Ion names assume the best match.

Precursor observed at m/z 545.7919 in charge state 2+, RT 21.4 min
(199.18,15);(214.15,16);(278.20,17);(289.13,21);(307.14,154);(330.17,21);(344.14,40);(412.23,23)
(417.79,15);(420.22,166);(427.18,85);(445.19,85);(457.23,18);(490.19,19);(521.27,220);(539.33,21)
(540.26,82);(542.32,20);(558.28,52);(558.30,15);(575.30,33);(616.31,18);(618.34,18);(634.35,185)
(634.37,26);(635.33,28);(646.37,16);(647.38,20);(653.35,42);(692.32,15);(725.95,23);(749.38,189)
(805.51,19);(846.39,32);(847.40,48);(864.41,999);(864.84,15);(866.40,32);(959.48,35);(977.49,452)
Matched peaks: 307.14: y2, 420.22: y3, 521.27: y4, 634.35: y5, 749.38: y6, 864.41: y7, 977.49: y8, 457.23: b4, 289.13: y2-H2O, 846.39: y7-H2O, 959.48: y8-H2O, 653.35: b6-H2O, 199.18: a2, 344.14: int(LDD), 445.19: int(DDLT)
Peptide: ILDDLTLC(+57.02)K
Estimated confidence: very strong, 99%
Modifications: carbamidomethylation on C8
Molecular formula: C47H83N11O16S
Calculated monoisotopic mass: 1089.5740 Da
Backbone bonds with an ion: 7 of 8

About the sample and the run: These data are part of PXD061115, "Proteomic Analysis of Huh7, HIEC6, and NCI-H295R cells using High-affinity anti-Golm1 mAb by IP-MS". The sample originates from Homo sapiens. Recorded for this sample: strain: HIEC-6; treatment: control IgG pull-down; extract: immunoprecipitation. enzyme=trypsin. Acquired on Bruker Daltonics timsTOF series.